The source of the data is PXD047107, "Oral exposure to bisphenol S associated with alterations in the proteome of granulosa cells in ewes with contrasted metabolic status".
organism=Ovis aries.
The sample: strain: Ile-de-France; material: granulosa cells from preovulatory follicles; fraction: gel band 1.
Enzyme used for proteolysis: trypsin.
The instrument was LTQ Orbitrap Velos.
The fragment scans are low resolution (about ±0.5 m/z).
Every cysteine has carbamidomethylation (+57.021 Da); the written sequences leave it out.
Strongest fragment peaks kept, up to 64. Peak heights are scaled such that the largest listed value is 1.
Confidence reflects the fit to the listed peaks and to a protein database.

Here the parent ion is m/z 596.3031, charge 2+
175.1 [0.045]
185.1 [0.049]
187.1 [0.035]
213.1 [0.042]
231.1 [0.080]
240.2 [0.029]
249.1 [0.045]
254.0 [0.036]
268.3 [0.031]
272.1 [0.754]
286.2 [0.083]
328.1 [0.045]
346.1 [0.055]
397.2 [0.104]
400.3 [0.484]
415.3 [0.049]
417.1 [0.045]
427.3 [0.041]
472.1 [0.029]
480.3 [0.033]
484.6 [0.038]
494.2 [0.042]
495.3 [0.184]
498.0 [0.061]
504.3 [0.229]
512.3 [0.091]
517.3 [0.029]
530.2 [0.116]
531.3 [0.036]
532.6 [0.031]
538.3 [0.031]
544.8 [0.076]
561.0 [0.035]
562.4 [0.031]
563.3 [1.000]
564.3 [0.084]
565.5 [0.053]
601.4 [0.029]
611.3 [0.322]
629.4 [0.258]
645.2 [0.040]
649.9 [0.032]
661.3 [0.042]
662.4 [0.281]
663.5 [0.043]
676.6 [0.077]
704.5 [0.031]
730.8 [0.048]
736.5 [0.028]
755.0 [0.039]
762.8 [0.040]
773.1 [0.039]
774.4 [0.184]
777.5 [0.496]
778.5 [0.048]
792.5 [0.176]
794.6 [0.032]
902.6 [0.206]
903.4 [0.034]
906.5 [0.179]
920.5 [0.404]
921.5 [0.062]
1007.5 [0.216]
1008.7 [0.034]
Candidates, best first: {"ALTEDVYQPR": 0.99}
Mods: none
Mass error: -1.3 ppm
Explained intensity: 82%
Backbone bonds with an ion: 8 of 9
Residues whose order the peaks leave open: A1-L2
Peak annotations:
563.3,y4
272.1,y2
777.5,y6
400.3,y3
920.5,b8
611.3,b6-H2O
662.4,y5
629.4,b6
504.3,y8²⁺
1007.5,y8
902.6,b8-H2O
495.3,y8-H2O²⁺
774.4,b7-H2O
906.5,y7
792.5,b7
530.2,b5
397.2,b4-H2O
512.3,b5-H2O
564.3,y4+i
286.2,b3
921.5,b8+i
185.1,b2
415.3,b4
778.5,y6+i
175.1,y1
663.5,y5+i
531.3,b5+i
1008.7,y8+i
268.3,b3-H2O
601.4,a6